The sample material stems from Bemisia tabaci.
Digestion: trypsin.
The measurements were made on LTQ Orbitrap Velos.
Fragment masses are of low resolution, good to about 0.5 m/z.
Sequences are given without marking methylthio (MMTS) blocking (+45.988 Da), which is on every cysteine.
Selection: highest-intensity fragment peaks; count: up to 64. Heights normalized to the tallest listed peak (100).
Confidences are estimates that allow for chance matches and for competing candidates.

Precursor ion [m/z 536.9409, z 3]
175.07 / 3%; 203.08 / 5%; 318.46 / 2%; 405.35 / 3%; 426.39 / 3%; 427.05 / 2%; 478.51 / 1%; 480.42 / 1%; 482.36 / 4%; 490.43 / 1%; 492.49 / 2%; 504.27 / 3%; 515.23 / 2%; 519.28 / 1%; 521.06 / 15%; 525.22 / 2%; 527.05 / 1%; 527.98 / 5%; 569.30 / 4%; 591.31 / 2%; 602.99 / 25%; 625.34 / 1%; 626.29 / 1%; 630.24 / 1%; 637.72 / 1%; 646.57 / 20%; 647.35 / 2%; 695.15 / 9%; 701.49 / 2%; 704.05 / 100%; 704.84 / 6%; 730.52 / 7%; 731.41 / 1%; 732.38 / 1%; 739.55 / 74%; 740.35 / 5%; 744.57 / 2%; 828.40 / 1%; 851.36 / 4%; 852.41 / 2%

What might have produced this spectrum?
  MADSPQKPEFLAFK (99%)

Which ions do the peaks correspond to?
- a(2), 175.07
- b(2), 203.08
- b(4), 405.35
- y(7)(2+), 426.39
- y(10)(2+), 602.99
- y(11)(2+), 646.57
- y(12)-H2O(2+), 695.15
- y(12)(2+), 704.05
- y(13)(2+), 739.55
- y(7), 851.36
- y(7) M+1, 852.41

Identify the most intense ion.
That peak, m/z 704.05, is y(12)(2+): the last 12 residues (DSPQKPEFLAFK), charge 2+.

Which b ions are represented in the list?
b2 and b4.

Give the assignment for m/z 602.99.
The ion y(10)(2+) gives the peak at m/z 602.99; it corresponds to the last 10 residues (PQKPEFLAFK), charge 2+.

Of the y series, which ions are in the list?
y7, y10, y11, y12 and y13.